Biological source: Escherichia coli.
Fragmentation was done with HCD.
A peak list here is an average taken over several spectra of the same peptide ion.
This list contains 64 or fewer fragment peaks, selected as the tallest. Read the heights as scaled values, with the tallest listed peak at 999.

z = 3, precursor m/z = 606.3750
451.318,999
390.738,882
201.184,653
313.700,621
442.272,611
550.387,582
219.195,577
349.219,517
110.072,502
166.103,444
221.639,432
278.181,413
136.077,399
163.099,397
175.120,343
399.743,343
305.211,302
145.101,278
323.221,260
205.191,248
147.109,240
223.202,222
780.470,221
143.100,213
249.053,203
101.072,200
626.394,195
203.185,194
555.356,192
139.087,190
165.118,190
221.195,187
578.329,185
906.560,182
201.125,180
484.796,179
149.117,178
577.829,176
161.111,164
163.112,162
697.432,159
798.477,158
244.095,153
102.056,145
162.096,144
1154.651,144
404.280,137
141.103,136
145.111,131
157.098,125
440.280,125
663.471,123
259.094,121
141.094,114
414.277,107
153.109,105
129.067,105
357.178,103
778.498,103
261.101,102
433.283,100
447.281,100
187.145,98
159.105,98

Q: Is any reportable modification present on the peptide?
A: Yes. The peptide carries the following: an iTRAQ 8-plex tag on the N-terminus and an iTRAQ 8-plex tag on K12.

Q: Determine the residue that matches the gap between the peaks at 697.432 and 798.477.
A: Subtraction gives 101.045, which matches the residue mass of threonine (T) (101.048).

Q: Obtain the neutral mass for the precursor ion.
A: 1816.103 Da, calculated as (m/z − 1.00728) × 3.

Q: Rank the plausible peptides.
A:
- [+304.2054]-HLAATIGADIVK[+304.2054], 0.99

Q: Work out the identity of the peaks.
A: 451.32 is y1, 390.74 is b5-H2O 2+, 313.70 is b3 2+, 442.27 is b1, 550.39 is y2, 349.22 is b4 2+, 110.07 is imm. H, 221.64 is b1 2+, 278.18 is b2 2+, 399.74 is b5 2+, 305.21 is whole tag, 780.47 is b5-H2O, 101.07 is internal-GA-CO, 626.39 is b3, 555.36 is b2, 578.33 is b9 2+ M+1, 906.56 is y6, 484.80 is b7 2+, 577.83 is b9 2+, 697.43 is b4, 798.48 is b5, 244.10 is internal-GAD, 1154.65 is b9, 663.47 is y3, 414.28 is a1, 129.07 is internal-GA, 357.18 is internal-IGAD, 778.50 is y4, 447.28 is b6-H2O 2+

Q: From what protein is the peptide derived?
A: Fructose-bisphosphate aldolase class 1 (fbaB, P0A991), residues 226 to 237.

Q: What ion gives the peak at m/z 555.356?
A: That peak, m/z 555.356, is b2: the first 2 residues (HL), charge 1+.

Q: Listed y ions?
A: y1, y2, y3, y4 and y6.

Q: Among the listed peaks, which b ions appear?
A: b1, b2, b3, b4, b5, b7 and b9.